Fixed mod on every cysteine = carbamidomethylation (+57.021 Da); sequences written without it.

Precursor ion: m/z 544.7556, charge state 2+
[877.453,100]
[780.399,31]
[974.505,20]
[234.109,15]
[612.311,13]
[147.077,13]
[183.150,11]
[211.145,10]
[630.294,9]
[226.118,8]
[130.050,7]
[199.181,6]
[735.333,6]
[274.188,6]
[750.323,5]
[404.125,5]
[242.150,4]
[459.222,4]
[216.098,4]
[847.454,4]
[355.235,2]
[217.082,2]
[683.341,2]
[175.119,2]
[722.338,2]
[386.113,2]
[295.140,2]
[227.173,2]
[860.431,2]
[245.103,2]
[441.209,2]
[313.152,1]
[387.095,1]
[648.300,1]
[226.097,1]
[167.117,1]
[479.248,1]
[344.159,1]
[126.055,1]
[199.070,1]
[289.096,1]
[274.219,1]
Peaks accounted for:
y1 +Q 147.077
y2 +S 234.109
y4 +PQ 459.222
b2 +LL 227.173
b3 +Q 355.235
b5 +CD 630.294
y1-NH3 130.050
y2-H2O 216.098
y2-NH3 217.082
y3-H2O 344.159
y4-H2O 441.209
a2 199.181
int PQS-H2O 295.140
int PQS 313.152
int QCD 404.125
Best candidate: LLQCDPQSQ
Posterior probability: 0.99
Calculated mass: 1087.4968 Da; Bonds covered: 5 of 8; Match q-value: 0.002; Protein: Neurocalcin homolog (LOC118262293, A0A2H1VGM0); Residues: 182-190; Protein's organism: Spodoptera frugiperda; Order not shown by the fragments: C4-D5, P6-Q7

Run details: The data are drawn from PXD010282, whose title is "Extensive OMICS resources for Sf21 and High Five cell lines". Species listed for the study: Spodoptera frugiperda and Trichoplusia ni. Conditions of this sample: strain: High Five; material: cells; extract: tryptic peptides, high pH reversed-phase prefractionated; method: MaxQuant Andromeda peak list, HCD FTMS. Digestion of the proteins employed trypsin. Fragments with a clear isotope pattern were recalculated as singly charged ions.